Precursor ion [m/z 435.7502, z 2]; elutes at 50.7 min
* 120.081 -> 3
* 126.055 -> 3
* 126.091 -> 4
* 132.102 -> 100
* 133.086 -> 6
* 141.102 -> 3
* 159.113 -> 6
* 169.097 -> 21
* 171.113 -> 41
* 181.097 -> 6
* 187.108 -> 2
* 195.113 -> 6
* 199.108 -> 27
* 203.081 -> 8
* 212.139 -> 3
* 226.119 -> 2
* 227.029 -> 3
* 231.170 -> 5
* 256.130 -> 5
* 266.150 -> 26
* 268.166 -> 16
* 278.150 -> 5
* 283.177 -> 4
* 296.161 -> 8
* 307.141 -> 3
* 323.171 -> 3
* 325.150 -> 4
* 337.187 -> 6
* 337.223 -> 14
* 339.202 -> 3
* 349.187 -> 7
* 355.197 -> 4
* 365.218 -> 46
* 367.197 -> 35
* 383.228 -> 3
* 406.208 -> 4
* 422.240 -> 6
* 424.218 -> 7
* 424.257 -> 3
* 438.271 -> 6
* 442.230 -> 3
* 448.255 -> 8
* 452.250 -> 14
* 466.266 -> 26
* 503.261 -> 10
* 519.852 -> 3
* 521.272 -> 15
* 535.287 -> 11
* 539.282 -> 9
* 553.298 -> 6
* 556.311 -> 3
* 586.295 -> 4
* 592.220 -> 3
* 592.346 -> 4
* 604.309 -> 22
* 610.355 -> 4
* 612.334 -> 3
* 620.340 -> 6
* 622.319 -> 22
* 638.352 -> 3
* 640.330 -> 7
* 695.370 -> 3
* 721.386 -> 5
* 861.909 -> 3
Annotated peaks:
  132.102 y1
  141.102 PA-CO internal
  159.113 VS-CO internal
  169.097 PA internal
  171.113 a2
  181.097 b2-H2O
  187.108 VS internal
  195.113 PP internal
  199.108 b2
  231.170 y2
  266.150 PPA internal
  268.166 a3
  278.150 b3-H2O
  296.161 b3
  339.202 a4
  349.187 b4-H2O
  355.197 PAVS internal
  365.218 PPAV internal
  367.197 b4
  438.271 a5
  442.230 PAVSS internal
  448.255 b5-H2O
  452.250 PPAVS internal
  466.266 b5
  535.287 b6-H2O
  539.282 PPAVSS internal
  553.298 b6
  612.334 a7
  622.319 b7-H2O
  640.330 b7
  721.386 b8-H2O
Likeliest peptide: TPPAVSSVL (near certain, 99%)
Matched intensity: 73%
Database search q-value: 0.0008
Residues whose order the peaks leave open: T1-P2

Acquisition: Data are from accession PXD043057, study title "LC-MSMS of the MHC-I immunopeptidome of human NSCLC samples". The sample was sourced from Homo sapiens. Experimental condition: material: lung tumor tissue; clinical group: non-small cell lung carcinoma; extract: MHC class I immunoprecipitation (W6/32), eluted peptides. Protease: none. Measured on orbitrap.